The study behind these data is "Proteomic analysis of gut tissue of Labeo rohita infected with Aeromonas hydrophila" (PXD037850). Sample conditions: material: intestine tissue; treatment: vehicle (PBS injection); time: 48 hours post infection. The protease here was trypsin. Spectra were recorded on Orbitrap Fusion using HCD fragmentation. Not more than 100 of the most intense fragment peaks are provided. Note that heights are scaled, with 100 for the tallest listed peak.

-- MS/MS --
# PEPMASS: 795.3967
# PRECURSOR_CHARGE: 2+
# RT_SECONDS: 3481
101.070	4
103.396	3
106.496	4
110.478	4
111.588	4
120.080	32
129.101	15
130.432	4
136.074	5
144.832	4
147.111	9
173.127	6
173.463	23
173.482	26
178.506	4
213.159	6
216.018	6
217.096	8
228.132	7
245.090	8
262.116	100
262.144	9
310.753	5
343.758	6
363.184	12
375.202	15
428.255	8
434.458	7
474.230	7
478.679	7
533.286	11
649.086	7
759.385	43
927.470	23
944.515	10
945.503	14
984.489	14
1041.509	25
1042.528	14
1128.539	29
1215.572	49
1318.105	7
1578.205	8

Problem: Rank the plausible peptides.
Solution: FNISSGGPAPEGITDK (confident, 99%)

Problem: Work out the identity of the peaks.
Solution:
| m/z | ion |
|---|---|
| 147.111 | y(1) +K |
| 363.184 | y(3) +TD |
| 533.286 | y(5) +GI |
| 759.385 | y(7) +PE |
| 927.470 | y(9) +PA |
| 984.489 | y(10) +G |
| 1041.509 | y(11) +G |
| 1128.539 | y(12) +S |
| 1215.572 | y(13) +S |
| 262.116 | b(2) +FN |
| 375.202 | b(3) +I |
| 129.101 | y(1)-H2O |
| 245.090 | b(2)-NH3 |
| 228.132 | internal NI |
| 120.080 | imm F |